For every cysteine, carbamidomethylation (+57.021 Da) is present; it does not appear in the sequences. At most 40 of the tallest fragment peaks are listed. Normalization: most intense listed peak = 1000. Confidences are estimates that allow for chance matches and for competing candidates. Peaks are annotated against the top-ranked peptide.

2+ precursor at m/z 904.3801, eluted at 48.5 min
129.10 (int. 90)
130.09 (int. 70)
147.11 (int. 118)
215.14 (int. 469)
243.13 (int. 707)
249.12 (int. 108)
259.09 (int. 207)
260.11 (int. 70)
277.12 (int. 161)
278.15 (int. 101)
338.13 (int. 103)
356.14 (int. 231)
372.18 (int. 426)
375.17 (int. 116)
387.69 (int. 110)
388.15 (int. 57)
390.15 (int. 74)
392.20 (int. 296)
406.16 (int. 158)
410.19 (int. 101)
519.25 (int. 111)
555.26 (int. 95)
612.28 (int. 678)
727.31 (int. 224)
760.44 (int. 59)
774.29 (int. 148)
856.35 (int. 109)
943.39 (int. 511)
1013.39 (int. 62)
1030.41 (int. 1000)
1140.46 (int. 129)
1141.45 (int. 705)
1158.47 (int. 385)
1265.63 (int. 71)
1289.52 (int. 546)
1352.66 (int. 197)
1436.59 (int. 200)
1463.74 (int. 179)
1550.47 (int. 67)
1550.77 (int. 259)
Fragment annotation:
129.10,y1-H2O+
130.09,y1-NH3+
147.11,y1+
215.14,a2+
243.13,b2+
249.12,EF-CO internal
259.09,EE internal
260.11,MQ internal
277.12,EF internal
278.15,y2+
372.18,b3+
375.17,y3-NH3+
388.15,EEF-H2O internal
392.20,y3+
406.16,EEF internal
519.25,b4+
555.26,y4+
612.28,y5+
727.31,y6+
856.35,y7+
943.39,y8+
1013.39,y9-NH3+
1030.41,y9+
1140.46,y10-H2O+
1141.45,y10-NH3+
1158.47,y10+
1289.52,y11+
1436.59,y12+
Ranking:
1. LEEFMQSSEDGYNMK 0.99
PTMs: none | Chemical formula: C76H114N18O29S2 | Backbone bonds with an ion: 13 of 14 | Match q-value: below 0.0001 | Neutral mass: 1806.746 Da

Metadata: The sample: organism: Treponema phagedenis; material: cell pellet. Proteolysis was carried out with trypsin. The data come from Q Exactive.